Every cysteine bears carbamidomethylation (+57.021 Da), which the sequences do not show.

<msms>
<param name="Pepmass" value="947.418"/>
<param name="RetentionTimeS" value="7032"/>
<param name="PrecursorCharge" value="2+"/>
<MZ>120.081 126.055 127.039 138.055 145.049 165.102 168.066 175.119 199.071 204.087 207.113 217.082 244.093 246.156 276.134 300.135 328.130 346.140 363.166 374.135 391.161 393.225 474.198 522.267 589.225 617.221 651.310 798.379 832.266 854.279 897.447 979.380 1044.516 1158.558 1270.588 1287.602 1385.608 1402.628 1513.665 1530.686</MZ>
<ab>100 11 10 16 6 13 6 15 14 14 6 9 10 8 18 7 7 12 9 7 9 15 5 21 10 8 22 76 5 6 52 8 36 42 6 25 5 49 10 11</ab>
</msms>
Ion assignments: immonium F at 120.081, y6 at 798.379, y7 at 897.447, y11 at 1402.628, y9 at 1158.558, y8 at 1044.516, y10 at 1287.602, y5 at 651.310, y4 at 522.267, FQ internal at 276.134, y3 at 393.225, y1 at 175.119, b2-H2O at 199.071, b3-H2O at 346.140, y12 at 1530.686, y12-NH3 at 1513.665, b5-H2O at 589.225, QD internal at 244.093, b2 at 217.082, FQD internal at 391.161, SFQ internal at 363.166, b8-H2O at 979.380, y2 at 246.156, b4-H2O at 474.198, y11-NH3 at 1385.608
Top hit: ESFQDENFVFEEFAR 99%
Modifications: none; Elemental formula: C86H116N20O29; Matched intensity: 82%; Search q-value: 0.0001; From protein: S-arrestin (SAG, P08168); Neutral mass: 1892.821 Da; Stretches of unproven order: E1-S2

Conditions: Organism of origin: Bos taurus. Conditions of this sample: material: rod outer segment membranes. The proteins underwent trypsin digestion. Instrument = Orbitrap Exploris 480; fragmentation = HCD.